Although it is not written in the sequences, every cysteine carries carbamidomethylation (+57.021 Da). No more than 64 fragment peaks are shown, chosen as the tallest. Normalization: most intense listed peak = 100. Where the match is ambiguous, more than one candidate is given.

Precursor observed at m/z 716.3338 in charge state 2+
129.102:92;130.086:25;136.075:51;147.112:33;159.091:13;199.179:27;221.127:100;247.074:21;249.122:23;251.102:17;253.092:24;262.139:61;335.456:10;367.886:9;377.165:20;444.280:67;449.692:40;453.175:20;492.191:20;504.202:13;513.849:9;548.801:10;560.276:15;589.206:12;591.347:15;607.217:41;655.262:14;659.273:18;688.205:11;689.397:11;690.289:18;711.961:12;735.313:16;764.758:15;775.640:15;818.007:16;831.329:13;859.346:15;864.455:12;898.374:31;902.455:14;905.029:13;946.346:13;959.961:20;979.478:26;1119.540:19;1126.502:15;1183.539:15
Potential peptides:
#1 TFGM(ox)DSWFPSLK	very high
Precursor mass error: -0.7 ppm
Share of listed intensity explained: 42%
Backbone bonds with an ion: 6 of 11
Measured neutral mass: 1430.653 Da
Residues whose order the peaks leave open: T1-F2, G3-M4, S6-W7, P9-L11
Ions assigned: y1-H2O at 129.102; y1-NH3 at 130.086; y1 at 147.112; imm(W) at 159.091; a2 at 221.127; b2 at 249.122; y4 at 444.280; b4 at 453.175; b5-CH4SO at 504.202; y5 at 591.347; y7 at 864.455; y8 at 979.478; y10-CH4SO at 1119.540; y10 at 1183.539

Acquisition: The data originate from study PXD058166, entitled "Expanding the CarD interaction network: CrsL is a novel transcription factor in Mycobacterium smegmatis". Sampled organism(s): Mycolicibacterium smegmatis. The sample: material: cells; genotype: ApeB-FLAG; treatment: anhydrotetracycline induction; dose: 10 ng/mL anhydrotetracycline; time: stationary phase (24 h); medium: Middlebrook 7H9 with 0.2% glycerol and 0.05% Tween 80; extract: anti-FLAG immunoprecipitation eluate. The digest was prepared with trypsin. Fragmentation: HCD; instrument: Orbitrap Fusion Lumos.